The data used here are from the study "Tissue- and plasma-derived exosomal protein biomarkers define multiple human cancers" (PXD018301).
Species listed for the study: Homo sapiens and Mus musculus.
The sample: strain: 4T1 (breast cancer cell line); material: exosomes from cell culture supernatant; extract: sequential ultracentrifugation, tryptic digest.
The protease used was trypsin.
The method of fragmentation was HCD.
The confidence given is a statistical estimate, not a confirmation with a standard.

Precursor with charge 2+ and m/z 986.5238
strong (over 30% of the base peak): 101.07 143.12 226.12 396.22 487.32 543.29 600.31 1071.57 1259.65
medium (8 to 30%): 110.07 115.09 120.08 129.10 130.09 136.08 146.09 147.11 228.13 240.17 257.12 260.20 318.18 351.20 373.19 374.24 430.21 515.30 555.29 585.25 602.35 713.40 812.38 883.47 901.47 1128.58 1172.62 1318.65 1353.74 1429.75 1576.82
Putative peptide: (cam)-LPQFGISTPGSDLDINIK - 0.75
Assignments:
- 147.11: y1+
- 260.20: y2+
- 374.24: y3+
- 487.32: y4+
- 602.35: y5+
- 1071.57: y10+
- 1172.62: y11+
- 1259.65: y12+
- 1429.75: y14+
- 1576.82: y15+
- 396.22: b3+
- 543.29: b4+
- 600.31: b5+
- 713.40: b6+
- 901.47: b8+
- 129.10: y1-H2O+
- 130.09: y1-NH3+
- 883.47: b8-H2O+
- 143.12: a1+
- 240.17: a2+
- 515.30: a4+
- 226.12: internal PQ
- 228.13: internal IN
- 318.18: internal FGI
- 373.19: internal PQF
- 430.21: internal PQFG
- 585.25: internal PGSDLD
- 101.07: immonium Q
- 120.08: immonium F